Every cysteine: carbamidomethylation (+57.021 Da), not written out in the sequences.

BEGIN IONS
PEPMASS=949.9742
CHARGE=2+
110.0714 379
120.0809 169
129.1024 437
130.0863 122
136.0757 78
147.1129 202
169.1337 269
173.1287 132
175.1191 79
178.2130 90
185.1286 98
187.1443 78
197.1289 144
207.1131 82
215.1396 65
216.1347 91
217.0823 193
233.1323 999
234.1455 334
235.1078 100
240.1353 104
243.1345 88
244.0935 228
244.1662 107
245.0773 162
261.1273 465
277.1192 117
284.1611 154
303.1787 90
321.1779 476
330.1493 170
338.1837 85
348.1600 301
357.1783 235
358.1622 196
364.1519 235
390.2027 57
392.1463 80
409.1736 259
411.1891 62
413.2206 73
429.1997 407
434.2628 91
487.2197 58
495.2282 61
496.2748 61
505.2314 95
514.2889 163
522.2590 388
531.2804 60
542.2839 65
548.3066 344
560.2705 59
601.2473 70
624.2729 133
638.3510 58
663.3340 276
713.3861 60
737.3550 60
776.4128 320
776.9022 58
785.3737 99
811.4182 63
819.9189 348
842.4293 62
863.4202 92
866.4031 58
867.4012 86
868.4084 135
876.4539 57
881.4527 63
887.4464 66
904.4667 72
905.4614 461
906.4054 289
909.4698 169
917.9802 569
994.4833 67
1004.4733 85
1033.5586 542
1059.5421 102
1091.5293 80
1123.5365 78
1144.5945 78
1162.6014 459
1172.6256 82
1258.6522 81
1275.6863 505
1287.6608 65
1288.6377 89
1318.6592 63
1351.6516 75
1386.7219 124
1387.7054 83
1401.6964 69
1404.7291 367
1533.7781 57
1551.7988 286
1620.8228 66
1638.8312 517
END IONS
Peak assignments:
147.11,y1 +K
234.15,y2 +S
321.18,y3 +S
434.26,y4 +L
548.31,y5 +N
663.33,y6 +D
776.41,y7 +I
905.46,y8 +E
1033.56,y9 +K
1162.60,y10 +E
1275.69,y11 +L
638.35,y11^2
1404.73,y12 +E
1551.80,y13 +F
1638.83,y14 +S
819.92,y14^2
876.45,y15^2 +I
261.13,b2 +M(ox)I
348.16,b3 +S
495.23,b4 +F
624.27,b5 +E
737.36,b6 +L
866.40,b7 +E
1123.54,b9 +KE
1351.65,b11 +ID
129.10,y1-H2O
130.09,y1-NH3
216.13,y2-H2O
531.28,y5-NH3
887.45,y8-H2O
1144.59,y10-H2O
1258.65,y11-NH3
1386.72,y12-H2O
1387.71,y12-NH3
1533.78,y13-H2O
1620.82,y14-H2O
197.13,b2-CH4SO
284.16,b3-CH4SO
330.15,b3-H2O
560.27,b5-CH4SO
1059.54,b9-CH4SO
1172.63,b10-CH4SO
1287.66,b11-CH4SO
1401.70,b12-CH4SO
868.41,b15-NH3^2
233.13,a2
917.98,parent-CH4SO^2
207.11,int(SF-CO)
215.14,int(EL-CO)
235.11,int(SF)
243.13,int(EL)
277.12,int(FE)
358.16,int(EID)
364.15,int(SFE)
390.20,int(FEL)
120.08,Imm-F
Peptide: M(ox)ISFELEKEIDNLSSK
ID confidence: 99%
Molecular formula: C82H135N19O30S
Cleavages seen: 15 of 15
Order taken from the database: none

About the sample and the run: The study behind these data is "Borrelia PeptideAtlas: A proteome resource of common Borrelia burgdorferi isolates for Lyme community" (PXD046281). Organism(s): Borreliella burgdorferi. Conditions of this sample: run type: fraction series; strain: B31-5A4; extract: total proteome, high pH reversed-phase fractionation; fraction: fraction 6.